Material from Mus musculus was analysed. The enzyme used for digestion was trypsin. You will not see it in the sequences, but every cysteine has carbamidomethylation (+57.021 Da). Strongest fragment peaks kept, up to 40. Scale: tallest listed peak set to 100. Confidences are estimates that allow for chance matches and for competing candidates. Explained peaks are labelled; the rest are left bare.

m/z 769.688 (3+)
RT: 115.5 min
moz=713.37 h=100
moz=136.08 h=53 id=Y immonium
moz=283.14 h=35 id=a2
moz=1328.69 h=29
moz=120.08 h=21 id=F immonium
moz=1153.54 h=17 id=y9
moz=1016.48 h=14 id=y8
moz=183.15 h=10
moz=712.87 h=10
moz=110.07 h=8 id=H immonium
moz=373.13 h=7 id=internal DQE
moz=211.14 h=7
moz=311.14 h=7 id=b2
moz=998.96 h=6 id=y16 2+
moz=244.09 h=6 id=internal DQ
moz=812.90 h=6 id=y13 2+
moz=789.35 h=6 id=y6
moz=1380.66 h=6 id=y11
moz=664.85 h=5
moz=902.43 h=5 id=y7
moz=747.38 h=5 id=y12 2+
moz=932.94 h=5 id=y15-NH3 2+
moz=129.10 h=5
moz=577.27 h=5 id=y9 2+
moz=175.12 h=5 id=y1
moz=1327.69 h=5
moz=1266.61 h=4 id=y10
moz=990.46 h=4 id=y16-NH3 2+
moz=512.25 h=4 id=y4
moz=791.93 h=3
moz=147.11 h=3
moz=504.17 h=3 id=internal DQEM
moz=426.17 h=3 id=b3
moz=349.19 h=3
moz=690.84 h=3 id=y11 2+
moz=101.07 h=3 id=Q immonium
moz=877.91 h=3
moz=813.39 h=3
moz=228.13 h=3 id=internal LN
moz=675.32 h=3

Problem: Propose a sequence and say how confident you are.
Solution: YFDQEMLNIHNLNYYSSR
Match confidence: 0.99
Not ruled out: none close

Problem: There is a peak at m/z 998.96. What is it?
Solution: m/z 998.96 is identified as y16 2+, representing the last 16 residues (DQEMLNIHNLNYYSSR), charge 2+.

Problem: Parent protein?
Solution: Dolichyl pyrophosphate Glc1Man9GlcNAc2 alpha-1,3-glucosyltransferase (Alg8, Q6P8H8), residues 84 to 101.

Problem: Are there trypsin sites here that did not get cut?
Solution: Missed cleavages: none.

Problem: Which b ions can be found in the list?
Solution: b2 and b3.